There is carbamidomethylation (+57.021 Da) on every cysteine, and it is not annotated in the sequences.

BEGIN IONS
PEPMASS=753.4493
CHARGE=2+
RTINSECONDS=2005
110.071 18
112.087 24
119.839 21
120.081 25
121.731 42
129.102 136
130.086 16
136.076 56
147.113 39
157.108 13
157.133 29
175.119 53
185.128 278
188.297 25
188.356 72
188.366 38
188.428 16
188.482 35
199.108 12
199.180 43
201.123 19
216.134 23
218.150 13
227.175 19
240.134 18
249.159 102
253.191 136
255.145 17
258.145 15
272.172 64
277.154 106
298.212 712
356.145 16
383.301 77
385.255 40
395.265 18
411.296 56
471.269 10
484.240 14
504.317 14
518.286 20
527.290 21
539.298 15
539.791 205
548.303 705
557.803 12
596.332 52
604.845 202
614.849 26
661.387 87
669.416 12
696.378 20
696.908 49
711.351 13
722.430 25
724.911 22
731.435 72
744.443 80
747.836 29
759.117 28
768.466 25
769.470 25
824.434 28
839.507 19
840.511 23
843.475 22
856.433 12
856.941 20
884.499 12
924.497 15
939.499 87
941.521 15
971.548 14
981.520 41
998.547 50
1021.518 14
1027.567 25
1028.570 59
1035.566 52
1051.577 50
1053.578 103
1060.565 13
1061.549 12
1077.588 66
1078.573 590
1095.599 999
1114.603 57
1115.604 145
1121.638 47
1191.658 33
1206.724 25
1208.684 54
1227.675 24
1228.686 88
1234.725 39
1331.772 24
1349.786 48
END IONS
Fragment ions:
y1 +R: 175.12
y2 +P: 272.17
y3 +L: 385.26
y5 +QR: 669.42
y8 +GGT: 884.50
y9 +G: 941.52
y9^2: 471.27
y10 +G: 998.55
y11 +P: 1095.60
y11^2: 548.30
y12 +I: 1208.68
y12^2: 604.85
y13^2 +I: 661.39
y14^2 +A: 696.91
b2 +LA: 185.13
b3 +I: 298.21
b4 +I: 411.30
b12: 1121.64
b13 +L: 1234.73
b14 +P: 1331.77
y1-H2O: 157.11
y2-NH3: 255.15
y9-NH3: 924.50
y10-NH3: 981.52
y11-H2O: 1077.59
y11-NH3: 1078.57
y11-H2O^2: 539.30
y11-NH3^2: 539.79
y12-NH3: 1191.66
y12-NH3^2: 596.33
a2: 157.13
a4: 383.30
a13: 1206.72
parent-H2O^2: 744.44
int II-CO: 199.18
int II: 227.18
int AIIP: 395.27
immonium R-NH3: 112.09
Top hit: LAIIPGGGGTQRLPR [99%]
Precursor error: +0.2 ppm
Explained intensity: 68%
Backbone bonds with an ion: 11 of 14
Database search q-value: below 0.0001
Organism: Homo sapiens
Residues the ladder does not order: G8-T10, Q11-R12
Likely also present: IYISGMAPRPSLAK/2 at m/z 752.42, with y1 147.11, y2 218.15, b2 277.15, y7 768.47, y8 839.51, y10 1027.57, y11 1114.60

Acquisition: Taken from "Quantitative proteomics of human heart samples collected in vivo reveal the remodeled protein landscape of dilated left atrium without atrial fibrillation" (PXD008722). The sample comes from Homo sapiens. Sample details: material: right atrium biopsy; clinical group: mitral valve regurgitation; fraction: 6. Proteolysis was carried out with trypsin. The instrument in this experiment was Q Exactive; ions were fragmented by HCD.